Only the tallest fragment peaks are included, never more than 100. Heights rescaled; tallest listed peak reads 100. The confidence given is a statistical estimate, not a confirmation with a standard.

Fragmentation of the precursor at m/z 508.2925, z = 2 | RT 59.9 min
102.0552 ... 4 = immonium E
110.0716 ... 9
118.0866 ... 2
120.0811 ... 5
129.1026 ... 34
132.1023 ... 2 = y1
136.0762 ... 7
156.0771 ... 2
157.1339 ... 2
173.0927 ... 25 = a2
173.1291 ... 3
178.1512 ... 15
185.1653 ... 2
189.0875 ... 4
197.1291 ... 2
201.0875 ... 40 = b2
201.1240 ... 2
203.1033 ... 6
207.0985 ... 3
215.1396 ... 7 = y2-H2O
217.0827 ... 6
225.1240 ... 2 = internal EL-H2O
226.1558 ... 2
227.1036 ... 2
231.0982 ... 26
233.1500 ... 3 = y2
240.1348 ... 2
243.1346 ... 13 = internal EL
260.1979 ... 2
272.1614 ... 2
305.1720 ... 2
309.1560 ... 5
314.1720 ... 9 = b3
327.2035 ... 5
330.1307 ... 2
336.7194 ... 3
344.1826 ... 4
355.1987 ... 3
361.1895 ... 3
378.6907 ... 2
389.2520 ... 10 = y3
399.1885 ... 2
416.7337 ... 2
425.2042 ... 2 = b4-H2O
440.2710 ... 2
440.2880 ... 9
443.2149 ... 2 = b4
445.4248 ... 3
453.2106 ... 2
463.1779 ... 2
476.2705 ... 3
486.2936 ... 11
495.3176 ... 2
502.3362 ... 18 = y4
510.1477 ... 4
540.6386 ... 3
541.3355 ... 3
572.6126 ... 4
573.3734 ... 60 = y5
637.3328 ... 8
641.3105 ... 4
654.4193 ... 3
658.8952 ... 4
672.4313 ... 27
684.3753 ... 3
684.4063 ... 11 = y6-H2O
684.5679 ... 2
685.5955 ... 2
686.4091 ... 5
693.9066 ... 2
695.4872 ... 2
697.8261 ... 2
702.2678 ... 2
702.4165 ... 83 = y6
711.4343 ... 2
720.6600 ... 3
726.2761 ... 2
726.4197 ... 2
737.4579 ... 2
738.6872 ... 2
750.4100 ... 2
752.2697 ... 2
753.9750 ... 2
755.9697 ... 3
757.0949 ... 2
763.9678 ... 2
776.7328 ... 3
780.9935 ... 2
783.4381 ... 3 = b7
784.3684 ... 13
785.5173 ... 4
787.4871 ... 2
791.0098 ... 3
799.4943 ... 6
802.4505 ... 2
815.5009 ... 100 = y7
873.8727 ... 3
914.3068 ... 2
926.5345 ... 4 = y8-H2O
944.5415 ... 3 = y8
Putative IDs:
1. AELEALRTL 99%
PTMs: none; Monoisotopic mass: 1014.5710 Da; Matched intensity: 53%; Bonds covered: 8 of 8; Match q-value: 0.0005; Protein: Golgin subfamily A member 1 (GOLGA1, Q92805); Protein positions: 547-555; Organism: Homo sapiens; Residues the ladder does not order: none

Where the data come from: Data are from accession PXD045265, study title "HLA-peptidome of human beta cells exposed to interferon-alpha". The material is from Homo sapiens. Recorded for this sample: strain: ECN90 beta-cell line; material: pancreatic beta cells; treatment: interferon-alpha; fraction: even HPLC fractions pool. Note that the peptides were measured with no protease digestion. Acquired on Q Exactive HF.